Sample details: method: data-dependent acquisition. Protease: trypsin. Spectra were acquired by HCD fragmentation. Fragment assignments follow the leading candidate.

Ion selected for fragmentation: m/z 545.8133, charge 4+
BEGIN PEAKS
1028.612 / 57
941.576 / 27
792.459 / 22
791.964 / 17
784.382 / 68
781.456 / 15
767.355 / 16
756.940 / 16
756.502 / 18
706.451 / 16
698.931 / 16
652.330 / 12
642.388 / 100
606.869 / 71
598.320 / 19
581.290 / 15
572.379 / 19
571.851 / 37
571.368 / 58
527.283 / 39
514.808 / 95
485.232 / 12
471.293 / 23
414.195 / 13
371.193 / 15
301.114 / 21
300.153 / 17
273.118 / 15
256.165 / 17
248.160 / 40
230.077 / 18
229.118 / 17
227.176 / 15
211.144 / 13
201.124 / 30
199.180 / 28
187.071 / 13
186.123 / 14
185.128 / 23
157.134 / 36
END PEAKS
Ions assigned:
m/z 248.160: y2+
m/z 756.502: y6+
m/z 941.576: y8+
m/z 471.293: y8++
m/z 1028.612: y9+
m/z 514.808: y9++
m/z 606.869: y11++
m/z 642.388: y12++
m/z 698.931: y13++
m/z 791.964: y15++
m/z 227.176: b2+
m/z 527.283: b5+
m/z 598.320: b6+
m/z 784.382: b8+
m/z 581.290: b6-NH3+
m/z 652.330: b7-NH3+
m/z 767.355: b8-NH3+
m/z 199.180: a2+
m/z 157.134: internal LA-CO
m/z 185.128: internal LA
m/z 187.071: internal AD
m/z 201.124: internal IS
m/z 211.144: internal PL
m/z 229.118: internal LD
m/z 230.077: internal DN
m/z 256.165: internal LAA
m/z 273.118: internal SGQ
m/z 300.153: internal ADL
m/z 301.114: internal DNA
m/z 371.193: internal AADL
m/z 792.459: y15++ isotope
Rank 1: LLDNAAADLAAISGQK(+57.02)PLITK
Certainty: 0.70
Next best: other, 0.30
Precursor neutral mass: 2179.224 Da